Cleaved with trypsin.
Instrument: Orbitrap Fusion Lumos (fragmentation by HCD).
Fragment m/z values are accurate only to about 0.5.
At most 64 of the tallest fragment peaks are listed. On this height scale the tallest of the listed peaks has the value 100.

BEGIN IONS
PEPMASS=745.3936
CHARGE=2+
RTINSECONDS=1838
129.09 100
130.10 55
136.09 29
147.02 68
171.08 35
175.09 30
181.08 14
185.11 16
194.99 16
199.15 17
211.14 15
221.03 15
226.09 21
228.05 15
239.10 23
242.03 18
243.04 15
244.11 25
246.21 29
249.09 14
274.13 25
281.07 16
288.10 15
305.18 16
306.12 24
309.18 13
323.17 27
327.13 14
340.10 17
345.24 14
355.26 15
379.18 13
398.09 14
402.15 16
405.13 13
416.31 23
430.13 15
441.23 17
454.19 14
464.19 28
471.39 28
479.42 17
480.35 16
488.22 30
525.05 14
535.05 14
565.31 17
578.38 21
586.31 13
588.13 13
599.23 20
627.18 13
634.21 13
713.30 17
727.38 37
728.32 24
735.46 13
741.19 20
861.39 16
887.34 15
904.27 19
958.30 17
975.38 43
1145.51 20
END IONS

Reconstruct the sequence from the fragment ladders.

The 2+ precursor at m/z 745.3936 corresponds to a neutral mass of 1488.773 Da.

y ladder, starting at 19.018 for water plus a proton, read from the C-terminus:
y1 147.02: +128.00 = K/Q
y2 246.21: +99.19 = V
y3 345.24: +99.03 = V
y4 416.31: +71.07 = A
y6 586.31: +170.00 = possibly A + V, or G + L/I (order not shown)
MH+ exceeds the last y ion by 903.47, corresponding to an open gap

b series | from N-terminus | start H+ (1.007):
b(n) 340.10: +339.09 = an open gap
b(n) 441.23: +101.13 = T
b(n) 578.38: +137.15 = H
b(n) 741.19: +162.81 = Y
b(n) 904.27: +163.08 = Y
b(n) 975.38: +71.11 = A
b(n) 1145.51: +170.13 = possibly A + V, or G + L/I (order not shown)
From the last b ion to the whole peptide (MH+, less water): 326.26 = a gap consistent with Y + Y

Joining the ladders at b 975.38 and y 416.31: 99.10 = V

These singly charged ions give only part of the sequence: <gap 339.09>THYYAVAVV(K/Q).

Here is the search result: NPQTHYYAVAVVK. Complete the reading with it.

- NPQ: calculated 339.154, observed 339.09
The peptide's calculated mass is 1488.773 Da.

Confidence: 99%
Peaks accounted for:
  129.09 y(1)-H2O+
  136.09 immonium Y
  147.02 y(1)+
  194.99 b(2)-NH3+
  228.05 y(2)-H2O+
  246.21 y(2)+
  323.17 b(3)-NH3+
  327.13 y(3)-H2O+
  340.10 b(3)+
  345.24 y(3)+
  416.31 y(4)+
  441.23 b(4)+
  578.38 b(5)+
  586.31 y(6)+
  741.19 b(6)+
  887.34 b(7)-NH3+
  904.27 b(7)+
  958.30 b(8)-NH3+
  975.38 b(8)+
  1145.51 b(10)+